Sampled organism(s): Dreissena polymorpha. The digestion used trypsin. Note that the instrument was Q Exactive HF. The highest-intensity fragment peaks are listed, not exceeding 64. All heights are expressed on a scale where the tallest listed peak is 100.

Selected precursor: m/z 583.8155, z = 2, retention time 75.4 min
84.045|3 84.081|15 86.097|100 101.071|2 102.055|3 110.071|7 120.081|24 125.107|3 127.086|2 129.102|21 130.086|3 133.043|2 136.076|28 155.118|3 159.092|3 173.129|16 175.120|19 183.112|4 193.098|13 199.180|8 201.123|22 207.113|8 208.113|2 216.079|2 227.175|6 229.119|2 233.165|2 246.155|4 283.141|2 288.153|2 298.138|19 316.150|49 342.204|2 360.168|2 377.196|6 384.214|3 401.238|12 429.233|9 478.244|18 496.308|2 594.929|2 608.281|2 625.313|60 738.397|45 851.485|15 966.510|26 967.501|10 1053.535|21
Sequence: LSDLLFTMAR (confidence 99%)
Modified residues: none
Formula: C52H87N13O15S
Monoisotopic mass: 1165.6165 Da
Precursor error: -0.1 ppm
Intensity explained: 78%
Bonds covered: 9 of 9
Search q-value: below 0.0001
Source protein: Corrinoid adenosyltransferase MMAB (DPMN_011503, A0A9D4N451)
Location: 194-203
Taxon: Dreissena polymorpha
Measured neutral mass: 1165.616 Da
Stretches of unproven order: none
Assignments: 175.120 (y1), 246.155 (y2), 377.196 (y3), 478.244 (y4), 625.313 (y5), 738.397 (y6), 851.485 (y7), 966.510 (y8), 1053.535 (y9), 201.123 (b2), 316.150 (b3), 429.233 (b4), 360.168 (y3-NH3), 608.281 (y5-NH3), 183.112 (b2-H2O), 298.138 (b3-H2O), 173.129 (a2), 288.153 (a3), 401.238 (a4), 199.180 (int. LL-CO), 227.175 (int. LL), 229.119 (int. DL), 342.204 (int. DLL), 86.097 (L/I immonium), 120.081 (F immonium)